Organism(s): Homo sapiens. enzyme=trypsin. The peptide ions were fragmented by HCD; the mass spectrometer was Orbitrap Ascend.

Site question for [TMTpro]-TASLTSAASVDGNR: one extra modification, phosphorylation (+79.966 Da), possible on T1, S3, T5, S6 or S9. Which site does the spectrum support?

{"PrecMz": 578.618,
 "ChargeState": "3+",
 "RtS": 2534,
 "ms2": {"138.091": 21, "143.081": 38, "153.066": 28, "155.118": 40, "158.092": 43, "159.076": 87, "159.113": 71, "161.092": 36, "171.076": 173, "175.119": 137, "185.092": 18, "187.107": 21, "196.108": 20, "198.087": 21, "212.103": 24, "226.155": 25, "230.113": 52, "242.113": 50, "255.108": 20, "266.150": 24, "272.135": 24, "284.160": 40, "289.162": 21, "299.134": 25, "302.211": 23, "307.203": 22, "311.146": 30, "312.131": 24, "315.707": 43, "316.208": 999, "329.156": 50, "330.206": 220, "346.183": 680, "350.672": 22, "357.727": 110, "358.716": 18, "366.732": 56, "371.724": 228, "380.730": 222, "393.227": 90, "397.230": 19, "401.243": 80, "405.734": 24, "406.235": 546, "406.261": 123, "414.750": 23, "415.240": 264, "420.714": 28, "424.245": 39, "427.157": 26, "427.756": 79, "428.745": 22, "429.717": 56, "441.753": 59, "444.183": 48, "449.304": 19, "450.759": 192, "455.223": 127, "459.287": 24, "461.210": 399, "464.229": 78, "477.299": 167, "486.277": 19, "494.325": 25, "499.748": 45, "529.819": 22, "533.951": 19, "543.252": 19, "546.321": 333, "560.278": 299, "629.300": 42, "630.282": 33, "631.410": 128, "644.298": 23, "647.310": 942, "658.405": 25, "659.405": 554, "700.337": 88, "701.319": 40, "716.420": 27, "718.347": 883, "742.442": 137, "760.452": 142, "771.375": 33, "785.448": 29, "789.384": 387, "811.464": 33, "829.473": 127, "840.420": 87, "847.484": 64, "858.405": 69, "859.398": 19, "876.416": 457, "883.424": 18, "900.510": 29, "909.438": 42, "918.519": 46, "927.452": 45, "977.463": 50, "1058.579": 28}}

The fragment evidence, b1 at 406.261 and b2 at 477.299, agrees with S3 but not with T1. Looking at b3 at 644.298 and y10 at 977.463, the match is with S3, not with T5. The assignment to S3 agrees with b3 at 644.298, y9 at 876.416 and y10 at 977.463, while the assignment to S6 does not. The position is S3, as in [TMTpro]-TAS[Phospho]LTSAASVDGNR.

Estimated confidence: 99%
Ions assigned: 175.119 (y1), 289.162 (y2), 346.183 (y3), 461.210 (y4), 560.278 (y5), 647.310 (y6), 718.347 (y7), 789.384 (y8), 876.416 (y9), 977.463 (y10), 406.261 (b1), 477.299 (b2), 644.298 (b3), 158.092 (y1-NH3), 272.135 (y2-NH3), 329.156 (y3-NH3), 444.183 (y4-NH3), 543.252 (y5-NH3), 629.300 (y6-H2O), 630.282 (y6-NH3), 700.337 (y7-H2O), 701.319 (y7-NH3), 350.672 (y7-H2O++), 771.375 (y8-H2O), 858.405 (y9-H2O), 459.287 (b2-H2O), 546.321 (b3-H3PO4), 659.405 (b4-H3PO4), 760.452 (b5-H3PO4), 840.420 (b5-H2O), 847.484 (b6-H3PO4), 927.452 (b6-H2O), 918.519 (b7-H3PO4), 449.304 (a2), 143.081 (int. AA), 159.076 (int. SA), 159.113 (int. SV-CO), 187.107 (int. SV), 212.103 (int. SAA-H2O), 230.113 (int. SAA)